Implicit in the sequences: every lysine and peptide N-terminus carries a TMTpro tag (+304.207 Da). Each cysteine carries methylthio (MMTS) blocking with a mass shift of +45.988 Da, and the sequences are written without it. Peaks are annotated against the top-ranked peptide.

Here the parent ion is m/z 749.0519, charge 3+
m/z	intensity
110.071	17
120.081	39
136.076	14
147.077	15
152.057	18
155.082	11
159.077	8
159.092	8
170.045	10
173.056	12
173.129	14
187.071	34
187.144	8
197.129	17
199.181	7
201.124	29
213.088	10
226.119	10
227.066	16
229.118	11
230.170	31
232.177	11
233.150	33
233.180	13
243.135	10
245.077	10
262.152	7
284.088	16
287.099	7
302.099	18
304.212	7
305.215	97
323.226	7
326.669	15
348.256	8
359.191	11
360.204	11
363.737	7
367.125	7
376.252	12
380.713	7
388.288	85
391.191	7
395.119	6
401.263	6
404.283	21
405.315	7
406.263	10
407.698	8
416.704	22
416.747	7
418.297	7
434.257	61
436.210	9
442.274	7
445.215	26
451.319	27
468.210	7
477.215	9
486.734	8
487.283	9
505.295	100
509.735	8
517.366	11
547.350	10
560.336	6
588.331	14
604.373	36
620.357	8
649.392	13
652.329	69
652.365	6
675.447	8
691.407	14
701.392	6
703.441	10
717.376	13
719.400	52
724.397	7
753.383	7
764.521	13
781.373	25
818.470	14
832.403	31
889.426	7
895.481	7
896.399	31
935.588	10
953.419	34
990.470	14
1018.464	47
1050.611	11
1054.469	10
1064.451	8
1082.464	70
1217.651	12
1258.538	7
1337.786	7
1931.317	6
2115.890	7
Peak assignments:
233.150,y2 +TL
764.521,y4 +KV
935.588,y6 +GN
1050.611,y7 +D
434.257,b1 +E
505.295,b2 +A
652.329,b3 +M[+15.9949]
781.373,b4 +E
896.399,b5 +D
953.419,b6 +G
1082.464,b7 +E
487.283,b2-H2O
588.331,b3-CH4SO
717.376,b4-CH4SO
832.403,b5-CH4SO
889.426,b6-CH4SO
1018.464,b7-CH4SO
1064.451,b7-H2O
406.263,a1
753.383,a4
1054.469,a7
284.088,internal EDG-H2O
287.099,internal DGN
302.099,internal EDG
604.373,internal GNK
703.441,internal GNKV
719.400,internal DGNK
305.215,cleaved tag
Putative peptide: EAM[+15.9949]EDGEIDGNKVTL - firm
Modifications: oxidation on M3; Elemental formula: C82[13C]14H159N19[15N]4O35S; Calculated mass: 2244.1441 Da; Precursor mass error: -4.5 ppm; Matched intensity: 48%; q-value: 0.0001; Precursor neutral mass: 2244.134 Da

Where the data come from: Sampled organism(s): Homo sapiens. Conditions of this sample: strain: LNCaP; material: nuclear lysate. Digestion: trypsin. Data were collected with HCD fragmentation on Orbitrap Exploris 480.